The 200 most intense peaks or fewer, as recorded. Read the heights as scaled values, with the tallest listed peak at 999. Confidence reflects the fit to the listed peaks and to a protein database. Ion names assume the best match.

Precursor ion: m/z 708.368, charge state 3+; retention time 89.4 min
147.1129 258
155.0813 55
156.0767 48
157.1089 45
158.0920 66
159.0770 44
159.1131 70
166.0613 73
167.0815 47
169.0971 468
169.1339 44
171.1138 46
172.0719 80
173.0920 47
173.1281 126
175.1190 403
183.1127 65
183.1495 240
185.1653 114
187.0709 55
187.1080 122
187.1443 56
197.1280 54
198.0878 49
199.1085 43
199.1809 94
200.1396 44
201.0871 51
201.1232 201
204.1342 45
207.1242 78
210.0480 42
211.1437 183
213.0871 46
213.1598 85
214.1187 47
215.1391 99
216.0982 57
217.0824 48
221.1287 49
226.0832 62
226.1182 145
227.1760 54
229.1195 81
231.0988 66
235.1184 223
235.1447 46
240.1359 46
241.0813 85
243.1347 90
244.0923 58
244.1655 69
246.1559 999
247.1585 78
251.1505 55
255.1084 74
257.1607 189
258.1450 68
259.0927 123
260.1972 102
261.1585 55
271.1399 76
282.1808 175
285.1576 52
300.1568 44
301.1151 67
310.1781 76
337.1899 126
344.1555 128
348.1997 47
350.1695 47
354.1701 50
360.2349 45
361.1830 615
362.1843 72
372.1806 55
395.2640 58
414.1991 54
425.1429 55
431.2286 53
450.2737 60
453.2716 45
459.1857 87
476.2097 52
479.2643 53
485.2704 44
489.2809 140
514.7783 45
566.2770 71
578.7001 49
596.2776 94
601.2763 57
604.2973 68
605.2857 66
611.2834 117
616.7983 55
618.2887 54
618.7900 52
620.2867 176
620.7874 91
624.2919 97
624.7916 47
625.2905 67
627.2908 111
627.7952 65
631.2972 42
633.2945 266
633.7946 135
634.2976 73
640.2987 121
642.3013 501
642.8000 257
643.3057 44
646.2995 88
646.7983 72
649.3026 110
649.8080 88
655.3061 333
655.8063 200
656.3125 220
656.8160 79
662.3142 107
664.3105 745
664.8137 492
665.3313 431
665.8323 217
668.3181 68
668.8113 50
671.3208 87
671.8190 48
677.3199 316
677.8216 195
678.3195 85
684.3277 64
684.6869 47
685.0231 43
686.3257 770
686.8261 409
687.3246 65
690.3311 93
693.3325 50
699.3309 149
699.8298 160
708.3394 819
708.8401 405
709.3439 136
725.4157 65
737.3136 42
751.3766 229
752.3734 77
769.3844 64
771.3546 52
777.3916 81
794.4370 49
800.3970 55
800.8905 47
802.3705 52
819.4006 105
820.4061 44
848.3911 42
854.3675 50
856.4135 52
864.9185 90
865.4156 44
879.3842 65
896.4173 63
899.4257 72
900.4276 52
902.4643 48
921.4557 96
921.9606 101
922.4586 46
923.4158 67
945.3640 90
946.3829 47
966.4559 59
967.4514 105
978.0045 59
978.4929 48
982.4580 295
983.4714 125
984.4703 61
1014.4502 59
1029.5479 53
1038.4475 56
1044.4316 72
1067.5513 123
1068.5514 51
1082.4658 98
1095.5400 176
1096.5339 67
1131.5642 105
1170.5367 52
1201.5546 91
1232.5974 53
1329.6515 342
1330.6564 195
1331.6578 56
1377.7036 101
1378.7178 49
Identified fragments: 147.11 is y1 | 169.10 is b2 | 282.18 is b3 | 360.23 is y3 | 395.26 is b4 | 489.28 is y4 | 514.78 is b10^2 | 604.30 is y5 | 616.80 is y10^2 | 665.33 is y11^2 | 665.83 is y11^2 13C | 684.69 is y18^3 | 685.02 is y18^3 13C | 794.44 is b8 | 800.40 is y14^2 | 802.37 is y7-NH3 | 819.40 is y7 | 820.41 is y7 13C | 856.41 is y15-NH3^2 | 864.92 is y15^2 | 865.42 is y15^2 13C | 921.46 is y16^2 | 921.96 is y16^2 13C | 922.46 is y16^2 13C2 | 978.00 is y17^2 | 982.46 is y8 | 1095.54 is y9 | 1096.53 is y9 13C | 1232.60 is y10 | 1329.65 is y11 | 1330.66 is y11 13C | 1331.66 is y11 13C2
Top hit: APLLENGVPHIYNTDEGRK, probability 99%
Modified residues: none
Chemical formula: C93H147N27O30
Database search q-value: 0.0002
Species: Caenorhabditis elegans
Residues whose order the peaks leave open: N6-V8, N13-T14, G17-R18

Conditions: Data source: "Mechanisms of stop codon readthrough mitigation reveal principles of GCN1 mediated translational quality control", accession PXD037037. Organisms in this study: Caenorhabditis elegans and Homo sapiens. The digesting enzyme was trypsin. Instrument used: Q Exactive HF. Fragmentation used: HCD.